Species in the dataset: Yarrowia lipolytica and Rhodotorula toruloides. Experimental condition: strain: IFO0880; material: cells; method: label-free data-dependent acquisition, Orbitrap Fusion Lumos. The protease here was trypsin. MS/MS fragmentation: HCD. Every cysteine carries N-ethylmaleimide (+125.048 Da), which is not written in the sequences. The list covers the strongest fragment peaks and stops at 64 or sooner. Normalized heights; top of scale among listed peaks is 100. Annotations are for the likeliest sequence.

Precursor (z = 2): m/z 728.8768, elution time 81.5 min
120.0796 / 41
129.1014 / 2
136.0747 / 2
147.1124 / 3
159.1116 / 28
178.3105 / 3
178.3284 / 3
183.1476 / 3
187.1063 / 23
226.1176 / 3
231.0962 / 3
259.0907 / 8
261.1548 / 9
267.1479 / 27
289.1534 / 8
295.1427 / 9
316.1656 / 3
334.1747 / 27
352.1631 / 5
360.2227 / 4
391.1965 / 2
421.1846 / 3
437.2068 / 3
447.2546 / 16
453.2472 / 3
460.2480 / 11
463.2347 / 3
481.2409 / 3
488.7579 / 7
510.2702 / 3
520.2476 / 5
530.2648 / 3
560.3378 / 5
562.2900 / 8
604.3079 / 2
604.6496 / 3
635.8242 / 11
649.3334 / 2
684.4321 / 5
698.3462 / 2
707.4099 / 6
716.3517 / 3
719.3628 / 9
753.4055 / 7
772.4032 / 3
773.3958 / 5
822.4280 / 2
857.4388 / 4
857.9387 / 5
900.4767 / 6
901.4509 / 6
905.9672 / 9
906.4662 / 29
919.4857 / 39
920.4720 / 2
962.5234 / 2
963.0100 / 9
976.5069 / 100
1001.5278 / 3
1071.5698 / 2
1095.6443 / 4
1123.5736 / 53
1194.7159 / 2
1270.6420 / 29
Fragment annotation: {"120.0796": "F immonium", "129.1014": "y_1-H2O+", "147.1124": "y_1+", "159.1116": "a_2+", "187.1063": "b_2+", "261.1548": "y_2+", "267.1479": "int FF-CO", "295.1427": "int FF", "316.1656": "b_3-H2O+", "334.1747": "b_3+", "352.1631": "int FFG", "360.2227": "y_3+", "447.2546": "y_4+", "453.2472": "a_4+", "460.2480": "y_8++", "463.2347": "b_4-H2O+", "481.2409": "b_4+", "488.7579": "y_9++", "560.3378": "y_5+", "562.2900": "y_10++", "635.8242": "y_11++", "707.4099": "y_6+", "822.4280": "y_7+", "919.4857": "y_8+", "976.5069": "y_9+", "1123.5736": "y_10+", "1270.6420": "y_11+"}
Rank 1: SVFFGPDFISVNK (prob. 0.99)
Elemental formula: C70H101N15O19
Calculated mass: 1455.7398 Da
Mass error: -0.5 ppm
Intensity explained: 73%
Bonds covered: 11 of 12
Observed mass: 1455.739 Da
Residues the ladder does not order: S1-V2